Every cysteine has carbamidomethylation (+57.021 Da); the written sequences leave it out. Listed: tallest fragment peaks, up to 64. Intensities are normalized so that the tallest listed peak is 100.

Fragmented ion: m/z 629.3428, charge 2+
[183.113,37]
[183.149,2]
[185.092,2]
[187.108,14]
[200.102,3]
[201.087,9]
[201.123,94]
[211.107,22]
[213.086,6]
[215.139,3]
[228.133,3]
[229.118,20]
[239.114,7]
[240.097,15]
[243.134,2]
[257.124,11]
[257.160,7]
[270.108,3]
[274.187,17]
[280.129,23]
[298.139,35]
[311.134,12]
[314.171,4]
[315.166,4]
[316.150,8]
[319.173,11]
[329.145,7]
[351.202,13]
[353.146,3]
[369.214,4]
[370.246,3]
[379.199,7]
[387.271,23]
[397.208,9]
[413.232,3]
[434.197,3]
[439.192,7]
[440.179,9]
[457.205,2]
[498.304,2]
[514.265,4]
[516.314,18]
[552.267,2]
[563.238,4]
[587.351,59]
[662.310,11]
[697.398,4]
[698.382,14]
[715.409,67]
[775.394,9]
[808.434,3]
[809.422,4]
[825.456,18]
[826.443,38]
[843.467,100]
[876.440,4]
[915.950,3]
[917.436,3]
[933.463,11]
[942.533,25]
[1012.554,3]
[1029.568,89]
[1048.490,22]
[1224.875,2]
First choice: EVSVQQAEIVR (confident)
Modified residues: none
Elemental formula: C53H92N16O19
Calculated monoisotopic mass: 1256.6725 Da
Error: -1.1 ppm
Share of listed intensity explained: 76%
Bonds covered: 8 of 10
Protein match: Uncharacterized protein (LMXM_16_1550, E9AQW8)
Position in protein: 1201-1211
Peak annotations: 274.187 [y2] | 387.271 [y3] | 516.314 [y4] | 587.351 [y5] | 715.409 [y6] | 843.467 [y7] | 942.533 [y8] | 1029.568 [y9] | 229.118 [b2] | 316.150 [b3] | 257.160 [y2-NH3] | 370.246 [y3-NH3] | 498.304 [y4-H2O] | 697.398 [y6-H2O] | 698.382 [y6-NH3] | 825.456 [y7-H2O] | 826.443 [y7-NH3] | 413.232 [y7-H2O++] | 211.107 [b2-H2O] | 298.139 [b3-H2O] | 397.208 [b4-H2O] | 201.123 [a2] | 187.108 [int VS] | 200.102 [int QA] | 201.087 [int AE] | 215.139 [int EI-CO] | 228.133 [int VQ] | 243.134 [int EI] | 257.124 [int QQ] | 311.134 [int QAE-H2O] | 314.171 [int AEI] | 315.166 [int SVQ] | 329.145 [int QAE] | 457.205 [int QQAE]
Likely co-fragmented peptide: LPDGTLVEDGSR [z=2] - 319.173 [y3] | 434.197 [y4] | 563.238 [y5] | 662.310 [y6] | 775.394 [y7] | 876.440 [y8] | 933.463 [y9] | 1048.490 [y10]

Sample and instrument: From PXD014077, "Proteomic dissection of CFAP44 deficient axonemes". This sample is of Leishmania mexicana MHOM/GT/2001/U1103 origin. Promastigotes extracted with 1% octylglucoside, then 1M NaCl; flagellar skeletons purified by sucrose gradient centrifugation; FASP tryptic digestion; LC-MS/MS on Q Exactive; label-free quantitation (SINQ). Sample conditions: strain: MHOM/GT/2001/U1103 Cas9 T7; material: flagellar skeletons (axonemes) of promastigotes; genotype: parental (Cas9 T7); extract: detergent- and salt-insoluble flagellar skeleton fraction. The proteins had been digested by trypsin. The mass spectrometer used was Q Exactive, with HCD as the fragmentation method.